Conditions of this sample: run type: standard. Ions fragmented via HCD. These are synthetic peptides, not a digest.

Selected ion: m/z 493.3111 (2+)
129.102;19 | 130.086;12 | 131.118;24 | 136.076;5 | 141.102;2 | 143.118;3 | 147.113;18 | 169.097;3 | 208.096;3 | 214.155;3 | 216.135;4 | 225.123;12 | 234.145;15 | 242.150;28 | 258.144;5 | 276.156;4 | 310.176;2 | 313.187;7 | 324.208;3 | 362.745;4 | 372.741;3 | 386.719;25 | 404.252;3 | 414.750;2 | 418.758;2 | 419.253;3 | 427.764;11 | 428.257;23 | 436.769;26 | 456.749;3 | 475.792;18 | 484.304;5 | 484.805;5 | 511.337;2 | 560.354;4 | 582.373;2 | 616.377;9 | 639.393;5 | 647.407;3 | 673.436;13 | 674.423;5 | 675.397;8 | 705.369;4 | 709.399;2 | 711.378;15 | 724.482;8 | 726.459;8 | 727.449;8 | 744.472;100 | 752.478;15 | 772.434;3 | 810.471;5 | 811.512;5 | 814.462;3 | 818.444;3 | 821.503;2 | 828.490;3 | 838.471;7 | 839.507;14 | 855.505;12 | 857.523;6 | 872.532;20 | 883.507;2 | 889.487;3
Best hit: LQALRGLSK, almost certain, 99%
PTMs: none; Elemental formula: C43H80N14O12; Mass error: -0.4 ppm; Cleavages seen: 8 of 8; Precursor neutral mass: 984.608 Da
Interpreted peaks: y1 +K at 147.113 | y2 +S at 234.145 | y4 +GL at 404.252 | y5 +R at 560.354 | y6 +L at 673.436 | y7 +A at 744.472 | y7²⁺ at 372.741 | y8 +Q at 872.532 | y8²⁺ at 436.769 | b2 +LQ at 242.150 | b3 +A at 313.187 | b5 +LR at 582.373 | b6 +G at 639.393 | b7 +L at 752.478 | b8 +S at 839.507 | y1-H2O at 129.102 | y1-NH3 at 130.086 | y2-H2O at 216.135 | y7-H2O at 726.459 | y7-NH3 at 727.449 | y8-NH3 at 855.505 | y8-H2O²⁺ at 427.764 | y8-NH3²⁺ at 428.257 | b2-NH3 at 225.123 | b8-H2O at 821.503 | a2 at 214.155 | a7 at 724.482 | a8 at 811.512 | precursor-H2O²⁺ at 484.304 | internal GLS at 258.144 | precursor-H2O²⁺ M+1 at 484.805